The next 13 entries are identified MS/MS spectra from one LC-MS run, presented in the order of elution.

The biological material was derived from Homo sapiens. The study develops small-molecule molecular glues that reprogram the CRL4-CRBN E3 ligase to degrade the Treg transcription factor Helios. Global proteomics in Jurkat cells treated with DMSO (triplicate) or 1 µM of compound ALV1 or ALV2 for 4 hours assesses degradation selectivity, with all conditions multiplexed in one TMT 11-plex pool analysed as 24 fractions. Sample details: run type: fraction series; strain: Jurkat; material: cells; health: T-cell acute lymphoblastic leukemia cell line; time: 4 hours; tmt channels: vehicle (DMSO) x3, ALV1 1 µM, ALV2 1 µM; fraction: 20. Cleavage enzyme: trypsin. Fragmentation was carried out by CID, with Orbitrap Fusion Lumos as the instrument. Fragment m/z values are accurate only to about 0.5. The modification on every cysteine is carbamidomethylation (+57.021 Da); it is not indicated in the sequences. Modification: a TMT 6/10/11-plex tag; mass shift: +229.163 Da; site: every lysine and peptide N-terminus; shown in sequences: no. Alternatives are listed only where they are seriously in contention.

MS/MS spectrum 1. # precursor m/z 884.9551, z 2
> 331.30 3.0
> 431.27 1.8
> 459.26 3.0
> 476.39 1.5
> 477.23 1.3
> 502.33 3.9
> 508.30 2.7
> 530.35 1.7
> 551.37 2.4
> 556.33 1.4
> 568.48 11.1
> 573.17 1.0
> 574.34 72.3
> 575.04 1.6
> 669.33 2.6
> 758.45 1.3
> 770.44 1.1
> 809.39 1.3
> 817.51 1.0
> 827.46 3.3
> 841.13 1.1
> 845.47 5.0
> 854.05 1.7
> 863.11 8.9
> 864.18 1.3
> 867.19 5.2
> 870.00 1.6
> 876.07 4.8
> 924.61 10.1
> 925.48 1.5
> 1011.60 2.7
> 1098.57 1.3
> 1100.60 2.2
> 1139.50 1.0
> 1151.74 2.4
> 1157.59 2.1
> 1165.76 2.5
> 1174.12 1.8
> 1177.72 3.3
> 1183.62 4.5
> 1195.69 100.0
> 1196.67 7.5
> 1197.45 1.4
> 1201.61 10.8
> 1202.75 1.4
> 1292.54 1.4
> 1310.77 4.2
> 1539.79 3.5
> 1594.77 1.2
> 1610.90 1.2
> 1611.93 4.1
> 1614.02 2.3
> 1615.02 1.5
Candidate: TQDPSSPGTTPPQAR [0.99]
Protein's organism: Homo sapiens
Ions assigned: 568.48 y5+, 669.33 y6+, 924.61 y9+, 1011.60 y10+, 1195.69 y12+, 1310.77 y13+, 331.30 b1+, 459.26 b2+, 574.34 b3+, 758.45 b5+, 845.47 b6+, 1100.60 b9+, 1201.61 b10+, 551.37 y5-NH3+, 1177.72 y12-H2O+, 556.33 b3-H2O+, 1183.62 b10-H2O+, 876.07 prec-H2O++, 1196.67 y12+ M+1, 1202.75 b10+ M+1

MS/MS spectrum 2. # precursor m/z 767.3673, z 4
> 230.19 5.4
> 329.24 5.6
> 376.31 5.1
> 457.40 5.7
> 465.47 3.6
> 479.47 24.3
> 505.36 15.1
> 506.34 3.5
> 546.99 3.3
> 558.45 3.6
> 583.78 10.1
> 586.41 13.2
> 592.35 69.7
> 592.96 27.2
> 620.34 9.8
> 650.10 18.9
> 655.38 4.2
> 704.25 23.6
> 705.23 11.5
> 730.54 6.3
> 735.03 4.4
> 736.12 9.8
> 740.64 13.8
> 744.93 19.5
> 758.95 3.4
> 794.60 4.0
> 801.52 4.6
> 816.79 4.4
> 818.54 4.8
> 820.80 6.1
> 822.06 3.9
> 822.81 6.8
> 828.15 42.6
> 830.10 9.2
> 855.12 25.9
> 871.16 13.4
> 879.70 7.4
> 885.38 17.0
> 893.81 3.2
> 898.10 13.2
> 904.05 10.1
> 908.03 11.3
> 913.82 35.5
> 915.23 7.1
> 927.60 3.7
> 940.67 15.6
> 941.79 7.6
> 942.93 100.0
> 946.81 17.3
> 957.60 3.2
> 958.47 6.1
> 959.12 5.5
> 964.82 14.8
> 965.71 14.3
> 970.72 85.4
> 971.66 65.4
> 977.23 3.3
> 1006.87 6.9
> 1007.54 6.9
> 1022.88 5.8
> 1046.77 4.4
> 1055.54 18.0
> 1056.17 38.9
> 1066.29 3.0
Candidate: VQEGSARPPSAVACEDCSCRDEK [0.99]
Protein's organism: Homo sapiens
Ions assigned: 376.31 y1+, 505.36 y2+, 620.34 y3+, 592.35 y7++, 650.10 y8++, 830.10 y11++, 958.47 y14++, 1006.87 y15++, 1055.54 y16++, 704.25 y16+++, 828.15 y20+++, 913.82 y22+++, 329.24 b1+, 457.40 b2+, 586.41 b3+, 730.54 b5+, 801.52 b6+, 957.60 b7+, 479.47 b7++, 655.38 b11++, 740.64 b13++, 885.38 b15++, 942.93 b16++, 898.10 b22+++, 558.45 a3+, 506.34 y2+ M+1

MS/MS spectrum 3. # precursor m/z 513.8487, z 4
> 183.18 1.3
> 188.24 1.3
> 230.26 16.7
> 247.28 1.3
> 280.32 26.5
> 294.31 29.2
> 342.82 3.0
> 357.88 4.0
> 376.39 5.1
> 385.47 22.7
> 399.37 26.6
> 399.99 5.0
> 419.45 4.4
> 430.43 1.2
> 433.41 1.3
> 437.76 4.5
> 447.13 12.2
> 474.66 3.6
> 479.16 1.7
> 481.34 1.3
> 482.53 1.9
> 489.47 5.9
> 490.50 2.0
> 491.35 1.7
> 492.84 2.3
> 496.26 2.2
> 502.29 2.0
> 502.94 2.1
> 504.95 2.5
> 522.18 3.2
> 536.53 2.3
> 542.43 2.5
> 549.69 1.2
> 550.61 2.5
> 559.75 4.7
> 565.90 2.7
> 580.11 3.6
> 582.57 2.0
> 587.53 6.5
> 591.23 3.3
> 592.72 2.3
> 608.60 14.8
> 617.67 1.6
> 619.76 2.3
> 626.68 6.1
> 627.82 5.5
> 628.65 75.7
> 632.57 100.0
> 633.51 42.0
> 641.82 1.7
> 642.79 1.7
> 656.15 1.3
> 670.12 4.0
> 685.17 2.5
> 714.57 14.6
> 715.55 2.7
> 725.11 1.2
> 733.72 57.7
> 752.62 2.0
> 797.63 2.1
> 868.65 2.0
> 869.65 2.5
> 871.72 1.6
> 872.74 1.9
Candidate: KPIPSKPQLK [0.99]
Protein's organism: Homo sapiens
Ions assigned: 376.39 y1+, 489.47 y2+, 714.57 y4+, 536.53 y5++, 580.11 y6++, 628.65 y7++, 685.17 y8++, 733.72 y9++, 587.53 b1+, 294.31 b1++, 797.63 b3+, 399.37 b3++, 670.12 b6++, 447.13 b6+++, 490.50 y2+ M+1, 715.55 y4+ M+1

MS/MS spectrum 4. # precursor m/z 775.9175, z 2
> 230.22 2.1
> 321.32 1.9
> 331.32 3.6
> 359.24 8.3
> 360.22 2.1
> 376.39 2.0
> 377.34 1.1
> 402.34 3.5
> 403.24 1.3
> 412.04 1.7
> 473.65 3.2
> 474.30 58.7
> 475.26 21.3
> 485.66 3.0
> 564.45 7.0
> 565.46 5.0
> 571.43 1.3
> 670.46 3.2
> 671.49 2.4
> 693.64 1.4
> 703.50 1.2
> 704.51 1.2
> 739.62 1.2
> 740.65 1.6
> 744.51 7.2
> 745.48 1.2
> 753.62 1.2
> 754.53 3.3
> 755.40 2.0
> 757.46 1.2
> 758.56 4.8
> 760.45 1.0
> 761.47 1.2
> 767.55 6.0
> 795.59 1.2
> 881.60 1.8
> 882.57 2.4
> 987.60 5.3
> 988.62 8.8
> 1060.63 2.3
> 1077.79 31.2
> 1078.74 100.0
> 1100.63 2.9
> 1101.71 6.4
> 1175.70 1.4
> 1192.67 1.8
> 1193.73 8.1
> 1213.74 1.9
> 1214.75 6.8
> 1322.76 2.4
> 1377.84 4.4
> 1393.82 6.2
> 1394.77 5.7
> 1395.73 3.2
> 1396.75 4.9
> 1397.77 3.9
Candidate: EDPVSTELIYR [0.99]
Protein's organism: Homo sapiens
Ions assigned: 564.45 y4+, 1077.79 y9+, 359.24 b1+, 474.30 b2+, 670.46 b4+, 757.46 b5+, 987.60 b7+, 1100.63 b8+, 1213.74 b9+, 1060.63 y9-NH3+, 331.32 a1+, 360.22 b1+ M+1, 475.26 b2+ M+1

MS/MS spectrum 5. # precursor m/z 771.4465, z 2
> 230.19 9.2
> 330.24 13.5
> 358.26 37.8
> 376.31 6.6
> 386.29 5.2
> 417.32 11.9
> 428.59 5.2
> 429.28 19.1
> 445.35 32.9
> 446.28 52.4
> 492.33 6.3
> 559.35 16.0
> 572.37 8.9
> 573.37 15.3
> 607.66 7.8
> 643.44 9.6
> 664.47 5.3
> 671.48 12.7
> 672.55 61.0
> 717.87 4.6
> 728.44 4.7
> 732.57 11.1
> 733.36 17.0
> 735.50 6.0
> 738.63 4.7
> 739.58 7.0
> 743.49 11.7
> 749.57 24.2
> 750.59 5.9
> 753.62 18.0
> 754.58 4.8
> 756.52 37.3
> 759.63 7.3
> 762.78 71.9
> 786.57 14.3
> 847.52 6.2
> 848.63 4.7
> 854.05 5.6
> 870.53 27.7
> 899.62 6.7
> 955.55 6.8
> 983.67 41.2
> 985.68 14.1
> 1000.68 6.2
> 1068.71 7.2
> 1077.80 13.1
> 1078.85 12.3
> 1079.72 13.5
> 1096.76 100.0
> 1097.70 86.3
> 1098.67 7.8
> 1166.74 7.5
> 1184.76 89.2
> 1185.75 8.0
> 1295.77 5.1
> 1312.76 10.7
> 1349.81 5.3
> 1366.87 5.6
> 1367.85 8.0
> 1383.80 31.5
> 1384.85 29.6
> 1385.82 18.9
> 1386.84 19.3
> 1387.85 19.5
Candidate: QSPTLNLLPSSR [0.99]
Protein's organism: Homo sapiens
Ions assigned: 446.28 y4+, 559.35 y5+, 672.55 y6+, 786.57 y7+, 899.62 y8+, 1000.68 y9+, 1097.70 y10+, 1184.76 y11+, 358.26 b1+, 445.35 b2+, 643.44 b4+, 756.52 b5+, 870.53 b6+, 983.67 b7+, 1096.76 b8+, 1367.85 b11+, 429.28 y4-NH3+, 1166.74 y11-H2O+, 738.63 b5-H2O+, 739.58 b5-NH3+, 1349.81 b11-H2O+, 330.24 a1+, 417.32 a2+, 728.44 a5+, 1068.71 a8+, 1079.72 b8-NH3+ or y10-H2O+, 762.78 prec-H2O++, 1098.67 y10+ M+1, 1185.75 y11+ M+1

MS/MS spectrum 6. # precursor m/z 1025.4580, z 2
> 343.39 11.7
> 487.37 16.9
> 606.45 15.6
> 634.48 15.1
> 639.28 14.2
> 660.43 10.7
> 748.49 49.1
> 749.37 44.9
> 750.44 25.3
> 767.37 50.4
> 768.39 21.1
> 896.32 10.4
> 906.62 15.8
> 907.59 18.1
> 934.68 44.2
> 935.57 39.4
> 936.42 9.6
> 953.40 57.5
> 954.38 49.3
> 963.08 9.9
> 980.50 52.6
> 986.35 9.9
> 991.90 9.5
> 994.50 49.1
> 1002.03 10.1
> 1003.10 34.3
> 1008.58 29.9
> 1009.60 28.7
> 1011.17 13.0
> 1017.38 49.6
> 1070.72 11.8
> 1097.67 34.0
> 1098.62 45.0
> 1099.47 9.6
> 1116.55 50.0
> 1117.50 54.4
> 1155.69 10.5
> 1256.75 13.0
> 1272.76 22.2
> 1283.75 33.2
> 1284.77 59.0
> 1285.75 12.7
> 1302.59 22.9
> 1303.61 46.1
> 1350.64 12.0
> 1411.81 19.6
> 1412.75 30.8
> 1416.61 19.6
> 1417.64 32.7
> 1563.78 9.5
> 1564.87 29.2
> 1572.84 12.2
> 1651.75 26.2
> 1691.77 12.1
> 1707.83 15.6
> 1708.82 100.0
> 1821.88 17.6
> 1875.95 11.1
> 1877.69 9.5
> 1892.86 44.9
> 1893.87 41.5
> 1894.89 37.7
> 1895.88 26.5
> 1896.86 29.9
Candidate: LGSFNWYGEQCSCGR [0.99]
Protein's organism: Homo sapiens
Ions assigned: 639.28 y5+, 767.37 y6+, 896.32 y7+, 953.40 y8+, 1116.55 y9+, 1302.59 y10+, 1416.61 y11+, 1563.78 y12+, 1707.83 y14+, 343.39 b1+, 487.37 b3+, 634.48 b4+, 748.49 b5+, 934.68 b6+, 1097.67 b7+, 1283.75 b9+, 1411.81 b10+, 1875.95 b14+, 606.45 a4+, 906.62 a6+, 1017.38 prec-NH3++, 768.39 y6+ M+1

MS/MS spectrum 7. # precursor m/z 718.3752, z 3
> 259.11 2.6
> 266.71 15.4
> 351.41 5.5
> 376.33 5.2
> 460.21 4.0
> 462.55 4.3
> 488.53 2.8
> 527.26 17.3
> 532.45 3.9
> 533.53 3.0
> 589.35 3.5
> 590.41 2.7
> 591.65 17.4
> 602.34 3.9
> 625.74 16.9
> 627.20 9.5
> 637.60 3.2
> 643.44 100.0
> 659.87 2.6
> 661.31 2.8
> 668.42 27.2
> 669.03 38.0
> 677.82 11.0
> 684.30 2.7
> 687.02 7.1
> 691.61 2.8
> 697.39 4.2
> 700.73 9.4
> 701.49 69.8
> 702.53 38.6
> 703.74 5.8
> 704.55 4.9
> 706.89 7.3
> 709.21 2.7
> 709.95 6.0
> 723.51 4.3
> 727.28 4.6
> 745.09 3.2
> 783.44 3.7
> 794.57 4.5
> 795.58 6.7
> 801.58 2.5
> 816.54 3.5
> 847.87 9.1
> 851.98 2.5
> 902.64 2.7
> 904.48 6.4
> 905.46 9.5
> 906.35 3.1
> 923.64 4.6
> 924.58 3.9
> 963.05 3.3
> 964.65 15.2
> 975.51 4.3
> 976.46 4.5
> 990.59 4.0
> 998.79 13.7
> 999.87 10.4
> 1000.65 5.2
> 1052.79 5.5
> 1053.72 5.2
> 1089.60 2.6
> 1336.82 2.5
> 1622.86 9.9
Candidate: DDEEADAIYAALDKR [0.90]
Protein's organism: Homo sapiens
Ions assigned: 532.45 y2+, 266.71 y2++, 902.64 y6+, 625.74 y9++, 847.87 y13++, 905.46 y14++, 460.21 b2+, 589.35 b3+, 904.48 b6+, 975.51 b7+, 697.39 b11++

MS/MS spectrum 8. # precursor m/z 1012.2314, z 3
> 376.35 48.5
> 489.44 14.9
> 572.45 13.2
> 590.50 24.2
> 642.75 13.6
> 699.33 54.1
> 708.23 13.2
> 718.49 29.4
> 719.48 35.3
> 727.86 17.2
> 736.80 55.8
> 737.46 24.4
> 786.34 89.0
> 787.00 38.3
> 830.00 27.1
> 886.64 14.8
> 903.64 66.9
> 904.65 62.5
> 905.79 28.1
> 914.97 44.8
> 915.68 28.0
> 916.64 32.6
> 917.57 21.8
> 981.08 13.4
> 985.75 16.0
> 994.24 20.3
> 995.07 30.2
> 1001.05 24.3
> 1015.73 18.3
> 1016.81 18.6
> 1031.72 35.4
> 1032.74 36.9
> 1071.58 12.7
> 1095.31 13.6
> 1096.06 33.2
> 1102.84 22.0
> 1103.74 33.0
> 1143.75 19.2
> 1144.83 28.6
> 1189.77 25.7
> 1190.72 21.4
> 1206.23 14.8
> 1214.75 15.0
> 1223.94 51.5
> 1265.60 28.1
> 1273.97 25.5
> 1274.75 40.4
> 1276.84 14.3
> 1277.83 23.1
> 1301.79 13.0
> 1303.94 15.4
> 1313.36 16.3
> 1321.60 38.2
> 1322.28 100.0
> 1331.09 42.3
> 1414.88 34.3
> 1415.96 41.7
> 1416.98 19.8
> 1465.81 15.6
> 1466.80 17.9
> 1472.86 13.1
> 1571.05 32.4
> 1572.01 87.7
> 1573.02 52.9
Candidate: QLTTGSVVQGTLGVSTSSAQGQQTLK [0.99]
Protein's organism: Homo sapiens
Ions assigned: 376.35 y1+, 489.44 y2+, 590.50 y3+, 718.49 y4+, 903.64 y6+, 1031.72 y7+, 1102.84 y8+, 1189.77 y9+, 1276.84 y10+, 916.64 b7+, 1015.73 b8+, 1143.75 b9+, 1301.79 b11+, 1414.88 b12+, 708.23 b12++, 736.80 b13++, 1571.05 b14+, 786.34 b14++, 1095.31 b21++, 886.64 y6-NH3+, 572.45 b3+ or y3-H2O+, 1273.97 b24++ or y24-H2O++, 917.57 b7+ M+1, 1190.72 y9+ M+1

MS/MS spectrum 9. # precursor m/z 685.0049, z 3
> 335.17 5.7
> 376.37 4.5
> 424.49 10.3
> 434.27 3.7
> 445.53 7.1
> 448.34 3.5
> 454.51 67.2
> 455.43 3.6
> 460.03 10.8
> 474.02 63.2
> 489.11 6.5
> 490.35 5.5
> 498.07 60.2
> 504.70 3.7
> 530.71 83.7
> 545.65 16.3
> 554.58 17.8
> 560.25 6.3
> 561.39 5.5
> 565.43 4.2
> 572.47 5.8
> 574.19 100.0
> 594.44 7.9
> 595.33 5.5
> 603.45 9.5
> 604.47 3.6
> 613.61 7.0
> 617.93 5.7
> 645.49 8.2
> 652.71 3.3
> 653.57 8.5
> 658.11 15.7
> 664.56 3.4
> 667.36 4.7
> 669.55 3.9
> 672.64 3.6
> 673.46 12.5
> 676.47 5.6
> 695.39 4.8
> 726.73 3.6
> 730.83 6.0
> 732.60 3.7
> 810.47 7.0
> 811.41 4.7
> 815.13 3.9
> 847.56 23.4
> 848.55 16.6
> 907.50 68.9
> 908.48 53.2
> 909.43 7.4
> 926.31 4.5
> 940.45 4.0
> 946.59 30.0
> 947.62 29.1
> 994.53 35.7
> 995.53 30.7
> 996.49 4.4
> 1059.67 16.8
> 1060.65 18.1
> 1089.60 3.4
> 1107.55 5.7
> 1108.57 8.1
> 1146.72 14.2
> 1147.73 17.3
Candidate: M[Oxidation]IIEDVLSPDTCVCR [0.99]
Protein's organism: Homo sapiens
Ions assigned: 335.17 y2+, 434.27 y3+, 594.44 y4+, 695.39 y5+, 907.50 y7+, 454.51 y7++, 994.53 y8+, 498.07 y8++, 1107.55 y9+, 554.58 y9++, 603.45 b3+, 732.60 b4+, 847.56 b5+, 424.49 b5++, 946.59 b6+, 474.02 b6++, 1059.67 b7+, 530.71 b7++, 1146.72 b8+, 574.19 b8++, 1089.60 y9-H2O+, 604.47 b3+ M+1

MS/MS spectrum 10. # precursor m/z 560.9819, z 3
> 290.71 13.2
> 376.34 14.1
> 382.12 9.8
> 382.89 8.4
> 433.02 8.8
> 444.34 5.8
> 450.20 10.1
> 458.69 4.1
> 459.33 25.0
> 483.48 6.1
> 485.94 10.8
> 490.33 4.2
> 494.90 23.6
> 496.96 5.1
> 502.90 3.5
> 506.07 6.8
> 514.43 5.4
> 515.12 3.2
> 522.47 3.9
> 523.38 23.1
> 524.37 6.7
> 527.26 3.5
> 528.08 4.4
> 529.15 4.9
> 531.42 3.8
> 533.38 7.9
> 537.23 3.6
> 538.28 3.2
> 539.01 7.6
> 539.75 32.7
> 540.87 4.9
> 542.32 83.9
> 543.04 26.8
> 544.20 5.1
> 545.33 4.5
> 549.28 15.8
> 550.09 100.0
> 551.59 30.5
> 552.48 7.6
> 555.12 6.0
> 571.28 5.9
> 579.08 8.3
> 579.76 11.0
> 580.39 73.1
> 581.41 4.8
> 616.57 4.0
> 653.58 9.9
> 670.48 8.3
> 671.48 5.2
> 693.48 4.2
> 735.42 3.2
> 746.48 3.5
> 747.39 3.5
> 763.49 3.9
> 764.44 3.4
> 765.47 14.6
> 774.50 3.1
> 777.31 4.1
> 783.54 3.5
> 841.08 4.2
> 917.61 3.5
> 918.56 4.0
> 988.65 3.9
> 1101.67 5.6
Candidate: DLMANLTLPPGGRP [0.90]
Protein's organism: Homo sapiens
Ions assigned: 580.39 y6+, 290.71 y6++, 693.48 y7+, 988.65 b7+, 494.90 b7++, 1101.67 b8+, 551.59 b8++, 783.54 b13++, 571.28 b3-H2O+, 485.94 b7-H2O++, 542.32 b8-H2O++, 581.41 y6+ M+1

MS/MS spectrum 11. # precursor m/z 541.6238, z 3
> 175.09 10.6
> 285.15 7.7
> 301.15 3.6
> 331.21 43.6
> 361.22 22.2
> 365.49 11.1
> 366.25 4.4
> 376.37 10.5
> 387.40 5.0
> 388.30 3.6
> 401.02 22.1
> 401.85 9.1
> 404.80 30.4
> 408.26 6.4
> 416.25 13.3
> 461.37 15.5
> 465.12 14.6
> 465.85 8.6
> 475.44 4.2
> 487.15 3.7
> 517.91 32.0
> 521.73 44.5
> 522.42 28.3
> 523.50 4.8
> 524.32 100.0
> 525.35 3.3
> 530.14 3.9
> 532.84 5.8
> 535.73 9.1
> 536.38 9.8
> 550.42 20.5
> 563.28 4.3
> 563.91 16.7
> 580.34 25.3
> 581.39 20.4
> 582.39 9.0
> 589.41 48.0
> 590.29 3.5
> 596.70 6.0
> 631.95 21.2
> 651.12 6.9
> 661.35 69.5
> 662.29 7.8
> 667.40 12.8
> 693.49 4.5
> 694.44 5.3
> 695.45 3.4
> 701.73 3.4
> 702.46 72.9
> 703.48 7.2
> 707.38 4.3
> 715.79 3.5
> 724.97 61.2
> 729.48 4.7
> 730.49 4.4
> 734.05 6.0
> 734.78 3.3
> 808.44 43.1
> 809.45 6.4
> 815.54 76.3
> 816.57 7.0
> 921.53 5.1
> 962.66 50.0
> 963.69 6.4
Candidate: MVEILFHYADR [0.99]
Protein's organism: Homo sapiens
Ions assigned: 175.09 y1+, 524.32 y4+, 661.35 y5+, 331.21 y5++, 808.44 y6+, 404.80 y6++, 921.53 y7+, 461.37 y7++, 517.91 y8++, 589.41 b3+, 702.46 b4+, 815.54 b5+, 408.26 b5++, 962.66 b6+, 550.42 b7++, 667.40 b9++, 724.97 b10++, 361.22 y3+ or b1+, 631.95 y10++ or b8++, 535.73 prec-H2O+++, 525.35 y4+ M+1, 590.29 b3+ M+1, 662.29 y5+ M+1, 703.48 b4+ M+1, 809.45 y6+ M+1, 816.57 b5+ M+1, 963.69 b6+ M+1

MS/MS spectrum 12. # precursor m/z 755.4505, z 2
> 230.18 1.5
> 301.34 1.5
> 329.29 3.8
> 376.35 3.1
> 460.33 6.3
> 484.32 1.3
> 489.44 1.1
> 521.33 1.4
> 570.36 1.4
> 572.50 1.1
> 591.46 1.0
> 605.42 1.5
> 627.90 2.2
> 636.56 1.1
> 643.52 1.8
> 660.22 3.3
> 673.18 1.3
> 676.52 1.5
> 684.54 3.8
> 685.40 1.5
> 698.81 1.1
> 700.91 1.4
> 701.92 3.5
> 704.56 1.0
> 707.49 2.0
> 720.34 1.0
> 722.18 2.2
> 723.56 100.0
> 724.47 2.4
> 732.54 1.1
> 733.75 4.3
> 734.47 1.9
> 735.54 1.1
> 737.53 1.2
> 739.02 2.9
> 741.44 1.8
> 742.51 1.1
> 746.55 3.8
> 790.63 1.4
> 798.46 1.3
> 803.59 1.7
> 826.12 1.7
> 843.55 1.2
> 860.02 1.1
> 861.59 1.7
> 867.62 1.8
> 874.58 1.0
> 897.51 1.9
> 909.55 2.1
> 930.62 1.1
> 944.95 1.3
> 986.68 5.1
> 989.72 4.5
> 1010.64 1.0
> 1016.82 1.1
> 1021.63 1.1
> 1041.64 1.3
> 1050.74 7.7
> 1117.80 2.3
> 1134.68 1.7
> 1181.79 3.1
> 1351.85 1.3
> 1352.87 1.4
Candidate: VMPFVAM[Oxidation]IK [0.90]
Protein's organism: Homo sapiens
Ions assigned: 376.35 y1+, 1050.74 y7+, 1181.79 y8+, 329.29 b1+, 460.33 b2+, 746.55 prec-H2O++

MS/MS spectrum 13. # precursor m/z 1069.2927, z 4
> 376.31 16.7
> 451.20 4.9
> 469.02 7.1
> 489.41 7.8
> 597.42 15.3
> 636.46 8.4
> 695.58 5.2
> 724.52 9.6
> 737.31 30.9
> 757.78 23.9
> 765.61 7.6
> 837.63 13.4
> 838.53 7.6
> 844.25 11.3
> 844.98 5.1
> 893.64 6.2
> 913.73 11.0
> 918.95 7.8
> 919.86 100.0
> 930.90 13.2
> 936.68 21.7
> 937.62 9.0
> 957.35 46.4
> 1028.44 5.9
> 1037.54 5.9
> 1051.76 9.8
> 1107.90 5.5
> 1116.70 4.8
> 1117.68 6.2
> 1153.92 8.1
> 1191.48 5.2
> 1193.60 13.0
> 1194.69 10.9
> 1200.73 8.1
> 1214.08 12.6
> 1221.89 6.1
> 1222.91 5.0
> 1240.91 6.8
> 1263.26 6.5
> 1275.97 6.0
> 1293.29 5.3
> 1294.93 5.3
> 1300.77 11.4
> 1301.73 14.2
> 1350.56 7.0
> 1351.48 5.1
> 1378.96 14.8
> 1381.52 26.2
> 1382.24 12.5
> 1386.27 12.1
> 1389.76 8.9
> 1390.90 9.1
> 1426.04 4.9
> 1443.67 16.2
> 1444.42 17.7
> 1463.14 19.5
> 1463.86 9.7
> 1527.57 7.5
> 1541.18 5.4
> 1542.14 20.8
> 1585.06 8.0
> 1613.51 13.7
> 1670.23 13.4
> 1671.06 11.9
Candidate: ATPPQIVNGDQYCGDYELFVEAVEQNTLQEFLK [0.90]
Protein's organism: Homo sapiens
Ions assigned: 376.31 y1+, 489.41 y2+, 636.46 y3+, 765.61 y4+, 893.64 y5+, 1221.89 y8+, 1381.52 y21++, 1670.23 y26++, 724.52 b5+, 837.63 b6+, 936.68 b7+, 1389.76 b23-H2O++, 1463.14 y22++ or b24++, 838.53 b6+ M+1, 937.62 b7+ M+1